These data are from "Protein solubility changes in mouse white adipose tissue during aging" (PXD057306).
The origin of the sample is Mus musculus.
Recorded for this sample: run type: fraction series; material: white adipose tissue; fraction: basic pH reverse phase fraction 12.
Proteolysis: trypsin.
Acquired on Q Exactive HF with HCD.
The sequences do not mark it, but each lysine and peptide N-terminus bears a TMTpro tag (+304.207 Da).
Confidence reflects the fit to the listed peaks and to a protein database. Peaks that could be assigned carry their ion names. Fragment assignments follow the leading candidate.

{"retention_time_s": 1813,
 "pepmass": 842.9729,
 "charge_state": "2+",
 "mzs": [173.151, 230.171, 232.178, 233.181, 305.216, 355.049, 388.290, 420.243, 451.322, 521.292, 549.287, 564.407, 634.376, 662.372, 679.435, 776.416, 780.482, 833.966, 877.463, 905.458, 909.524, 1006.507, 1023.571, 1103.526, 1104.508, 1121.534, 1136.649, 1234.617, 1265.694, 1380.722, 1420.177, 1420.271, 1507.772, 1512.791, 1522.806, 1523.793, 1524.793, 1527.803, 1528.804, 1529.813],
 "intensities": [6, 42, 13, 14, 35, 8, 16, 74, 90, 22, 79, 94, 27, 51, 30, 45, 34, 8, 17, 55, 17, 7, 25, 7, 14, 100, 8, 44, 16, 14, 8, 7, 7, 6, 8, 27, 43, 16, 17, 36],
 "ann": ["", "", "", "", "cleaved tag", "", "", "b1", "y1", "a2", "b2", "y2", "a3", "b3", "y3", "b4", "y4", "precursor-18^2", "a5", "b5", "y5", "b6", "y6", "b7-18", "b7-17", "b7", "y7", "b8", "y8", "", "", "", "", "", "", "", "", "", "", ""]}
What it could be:
1. DEINETDLK (99%)
Mods: only the fixed ones | Mass error: +8.1 ppm | Cleavages seen: 8 of 8 | Organism: Mus musculus | Stretches of unproven order: none